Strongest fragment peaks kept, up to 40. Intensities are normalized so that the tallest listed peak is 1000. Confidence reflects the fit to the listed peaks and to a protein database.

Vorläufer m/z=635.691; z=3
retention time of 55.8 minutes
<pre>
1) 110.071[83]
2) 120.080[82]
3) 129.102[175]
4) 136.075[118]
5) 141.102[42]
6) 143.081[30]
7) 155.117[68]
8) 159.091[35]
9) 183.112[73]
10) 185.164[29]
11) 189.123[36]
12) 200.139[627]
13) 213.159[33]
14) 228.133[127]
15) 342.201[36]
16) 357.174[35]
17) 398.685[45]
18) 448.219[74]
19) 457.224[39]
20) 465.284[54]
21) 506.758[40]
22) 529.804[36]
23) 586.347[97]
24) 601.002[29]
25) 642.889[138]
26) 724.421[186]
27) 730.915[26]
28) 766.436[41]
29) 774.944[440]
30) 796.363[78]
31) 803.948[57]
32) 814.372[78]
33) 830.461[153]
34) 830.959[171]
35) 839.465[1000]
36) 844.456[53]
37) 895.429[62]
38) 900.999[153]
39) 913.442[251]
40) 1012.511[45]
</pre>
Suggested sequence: NIETYLLEKSRAIRQA
Certainty: near certain, 99%
Modifications: none | Chemical formula: C83H141N25O26 | Theoretical neutral mass: 1904.0480 Da | Explained intensity: 64% | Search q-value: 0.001
Peak identities:
<pre>
1) 110.071[83] ?
2) 120.080[82] ?
3) 129.102[175] ?
4) 136.075[118] immonium Y
5) 141.102[42] ?
6) 143.081[30] ?
7) 155.117[68] ?
8) 159.091[35] ?
9) 183.112[73] ?
10) 185.164[29] ?
11) 189.123[36] ?
12) 200.139[627] a_2
13) 213.159[33] ?
14) 228.133[127] b_2
15) 342.201[36] ?
16) 357.174[35] b_3
17) 398.685[45] ?
18) 448.219[74] ?
19) 457.224[39] ?
20) 465.284[54] y_8^2
21) 506.758[40] ?
22) 529.804[36] y_9^2
23) 586.347[97] y_10^2
24) 601.002[29] ?
25) 642.889[138] y_11^2
26) 724.421[186] y_12^2
27) 730.915[26] ?
28) 766.436[41] ?
29) 774.944[440] y_13^2
30) 796.363[78] ?
31) 803.948[57] ?
32) 814.372[78] ?
33) 830.461[153] y_14-H2O^2
34) 830.959[171] y_14-NH3^2
35) 839.465[1000] y_14^2
36) 844.456[53] ?
37) 895.429[62] ?
38) 900.999[153] ?
39) 913.442[251] ?
40) 1012.511[45] ?
</pre>

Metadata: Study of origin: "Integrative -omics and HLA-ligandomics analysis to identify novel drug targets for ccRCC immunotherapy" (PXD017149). Sampled organism(s): Homo sapiens. Sample conditions: material: tumor tissue; clinical group: clear cell renal cell carcinoma; extract: HLA class II peptides (Tü39 and L243 immunoprecipitation). The samples were not digested with a protease. Spectra were acquired by HCD fragmentation; the instrument was LTQ Orbitrap.